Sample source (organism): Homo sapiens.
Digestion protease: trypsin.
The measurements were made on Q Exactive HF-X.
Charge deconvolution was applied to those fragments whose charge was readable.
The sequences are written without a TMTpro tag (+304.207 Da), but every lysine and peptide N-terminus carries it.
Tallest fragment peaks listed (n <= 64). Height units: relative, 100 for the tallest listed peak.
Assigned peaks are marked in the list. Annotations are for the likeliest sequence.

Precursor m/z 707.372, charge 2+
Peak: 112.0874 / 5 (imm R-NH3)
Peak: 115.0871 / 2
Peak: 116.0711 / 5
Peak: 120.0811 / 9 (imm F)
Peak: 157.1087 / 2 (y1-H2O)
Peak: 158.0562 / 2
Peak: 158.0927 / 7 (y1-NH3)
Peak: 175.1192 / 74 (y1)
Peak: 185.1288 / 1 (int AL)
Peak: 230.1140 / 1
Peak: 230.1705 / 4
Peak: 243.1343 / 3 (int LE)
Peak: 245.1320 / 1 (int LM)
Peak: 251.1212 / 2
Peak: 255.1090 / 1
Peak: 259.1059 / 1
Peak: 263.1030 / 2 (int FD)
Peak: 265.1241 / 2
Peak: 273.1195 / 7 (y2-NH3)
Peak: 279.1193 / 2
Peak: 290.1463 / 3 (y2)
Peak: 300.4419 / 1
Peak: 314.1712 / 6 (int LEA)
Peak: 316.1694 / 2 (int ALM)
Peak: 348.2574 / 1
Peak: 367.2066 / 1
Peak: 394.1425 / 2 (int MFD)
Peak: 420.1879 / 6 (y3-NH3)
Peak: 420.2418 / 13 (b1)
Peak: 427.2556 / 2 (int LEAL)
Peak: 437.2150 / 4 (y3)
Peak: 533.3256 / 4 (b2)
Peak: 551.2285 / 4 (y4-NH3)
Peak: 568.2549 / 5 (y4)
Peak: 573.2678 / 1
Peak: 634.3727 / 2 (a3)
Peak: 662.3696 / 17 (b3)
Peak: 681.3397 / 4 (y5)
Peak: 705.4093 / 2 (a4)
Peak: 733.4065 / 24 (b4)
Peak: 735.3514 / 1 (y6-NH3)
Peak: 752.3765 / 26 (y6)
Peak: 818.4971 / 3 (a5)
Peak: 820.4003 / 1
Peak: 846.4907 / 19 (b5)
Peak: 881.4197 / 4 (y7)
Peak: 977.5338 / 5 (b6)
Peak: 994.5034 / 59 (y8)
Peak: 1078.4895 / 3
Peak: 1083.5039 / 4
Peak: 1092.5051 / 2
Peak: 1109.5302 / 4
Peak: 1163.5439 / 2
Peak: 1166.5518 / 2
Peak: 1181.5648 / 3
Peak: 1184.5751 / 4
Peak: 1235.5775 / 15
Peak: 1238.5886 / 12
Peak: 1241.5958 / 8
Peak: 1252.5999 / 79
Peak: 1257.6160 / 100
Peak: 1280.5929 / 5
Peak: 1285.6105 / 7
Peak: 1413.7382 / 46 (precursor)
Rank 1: DLEALMFDR
ID confidence: near certain, 99%
Other candidates: nothing close
Mods: only the fixed ones | Elemental formula: C56[13C]7H101N13[15N]2O19S | Bonds covered: 8 of 8 | Protein: Phosphoglucomutase-1 (PGM1, P36871) | Position in protein: 444-452 | Organism: Homo sapiens | Residues the ladder does not order: none